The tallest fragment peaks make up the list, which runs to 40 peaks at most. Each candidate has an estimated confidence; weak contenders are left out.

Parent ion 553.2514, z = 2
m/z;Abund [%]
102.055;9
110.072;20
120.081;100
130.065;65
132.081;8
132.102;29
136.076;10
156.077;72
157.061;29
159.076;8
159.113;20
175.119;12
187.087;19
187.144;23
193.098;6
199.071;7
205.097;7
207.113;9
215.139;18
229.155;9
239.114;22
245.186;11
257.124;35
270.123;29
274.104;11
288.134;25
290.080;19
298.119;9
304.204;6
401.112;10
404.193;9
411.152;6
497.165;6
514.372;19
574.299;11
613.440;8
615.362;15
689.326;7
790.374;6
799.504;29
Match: EWTDGLFTH
ID confidence: very strong
Theoretical neutral mass: 1104.4876 Da
Bond coverage: 6 of 8
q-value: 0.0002
Protein match: Cytoplasmic dynein 1 heavy chain 1 (DYNC1H1, Q14204)
Residues: 2274-2282
Measured neutral mass: 1104.488 Da
Peptide ends: one end was not made by the enzyme
Residues the ladder does not order: E1-W2, G5-L6
Assignments: 102.055 a1, 110.072 imm(H), 120.081 imm(F), 156.077 y1, 239.114 y2-H2O, 257.124 y2, 274.104 TDG internal, 288.134 a2, 298.119 b2-H2O, 404.193 y3, 574.299 y5, 689.326 y6, 790.374 y7

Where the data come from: Species of origin: Homo sapiens. Sample conditions: material: brain microvessels; extract: tryptic peptides (FASP). Enzyme: trypsin. These are HCD spectra acquired on Q Exactive HF.